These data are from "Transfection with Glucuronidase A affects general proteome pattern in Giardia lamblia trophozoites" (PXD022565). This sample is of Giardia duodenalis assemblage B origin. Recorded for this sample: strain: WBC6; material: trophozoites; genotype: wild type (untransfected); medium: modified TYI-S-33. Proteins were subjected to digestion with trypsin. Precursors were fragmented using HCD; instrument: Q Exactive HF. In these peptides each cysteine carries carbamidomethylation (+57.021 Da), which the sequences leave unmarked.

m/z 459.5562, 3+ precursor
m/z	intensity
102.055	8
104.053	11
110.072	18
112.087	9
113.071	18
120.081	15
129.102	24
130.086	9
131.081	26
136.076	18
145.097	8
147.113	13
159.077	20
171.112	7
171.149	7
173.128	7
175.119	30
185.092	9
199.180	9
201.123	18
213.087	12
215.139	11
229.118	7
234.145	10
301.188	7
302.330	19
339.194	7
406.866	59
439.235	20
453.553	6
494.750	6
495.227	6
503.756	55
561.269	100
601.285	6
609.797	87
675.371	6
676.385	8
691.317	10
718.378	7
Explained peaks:
175.119 y1 +R
339.194 y5^2
439.235 y7^2 +AE
503.756 y8^2 +E
561.269 y9^2 +D
609.797 y10^2 +P
406.866 y10^3
159.077 b2 +GT
494.750 y8-18^2
601.285 y10-17^2
131.081 a2
453.553 prec-18^3
185.092 PD-28 internal
213.087 PD internal
102.055 immonium E
112.087 immonium R-17
120.081 immonium F
Peptide: GTPDEAEQAFRR
Match probability: 99%
Modified residues: none
Molecular formula: C57H89N19O21
Calculated monoisotopic mass: 1375.6480 Da
Share of listed intensity explained: 65%
Bonds covered: 6 of 11
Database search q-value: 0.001
Neutral mass: 1375.647 Da
Order not fixed by the main ion series: G1-T2, A6-E7, Q8-R11